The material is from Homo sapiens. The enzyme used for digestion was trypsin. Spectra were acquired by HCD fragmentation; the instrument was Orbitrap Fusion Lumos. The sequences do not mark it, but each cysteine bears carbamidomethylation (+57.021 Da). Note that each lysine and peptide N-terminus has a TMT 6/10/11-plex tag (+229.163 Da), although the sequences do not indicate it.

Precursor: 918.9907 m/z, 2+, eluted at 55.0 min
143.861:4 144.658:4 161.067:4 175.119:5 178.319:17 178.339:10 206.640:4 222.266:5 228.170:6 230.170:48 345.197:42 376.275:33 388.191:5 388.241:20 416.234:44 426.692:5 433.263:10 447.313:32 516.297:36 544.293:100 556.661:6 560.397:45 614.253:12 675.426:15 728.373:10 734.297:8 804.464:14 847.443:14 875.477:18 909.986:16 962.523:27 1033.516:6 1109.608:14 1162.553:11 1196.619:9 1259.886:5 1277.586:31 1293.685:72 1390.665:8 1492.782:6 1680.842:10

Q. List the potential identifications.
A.
  DAQPSFSAEDIAK (99%)

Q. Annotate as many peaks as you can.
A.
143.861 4 ?
144.658 4 ?
161.067 4 ?
175.119 5 ?
178.319 17 ?
178.339 10 ?
206.640 4 ?
222.266 5 ?
228.170 6 ?
230.170 48 whole tag
345.197 42 b1+
376.275 33 y1+
388.191 5 ?
388.241 20 a2+
416.234 44 b2+
426.692 5 ?
433.263 10 ?
447.313 32 y2+
516.297 36 a3+
544.293 100 b3+
556.661 6 ?
560.397 45 y3+
614.253 12 ?
675.426 15 y4+
728.373 10 b5+
734.297 8 ?
804.464 14 y5+
847.443 14 ?
875.477 18 ?
909.986 16 parent-H2O++
962.523 27 ?
1033.516 6 b8+
1109.608 14 y8+
1162.553 11 b9+
1196.619 9 ?
1259.886 5 ?
1277.586 31 b10+
1293.685 72 y10+
1390.665 8 b11+
1492.782 6 y12+
1680.842 10 ?

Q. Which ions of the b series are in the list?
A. b1, b2, b3, b5, b8, b9, b10 and b11.

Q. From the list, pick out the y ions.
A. y1, y2, y3, y4, y5, y8, y10 and y12.

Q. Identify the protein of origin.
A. DNA replication licensing factor MCM3 (MCM3, P25205), residues 271 to 283.

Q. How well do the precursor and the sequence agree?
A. Compared with the calculated m/z (918.9908), the error amounts to -0.1 ppm.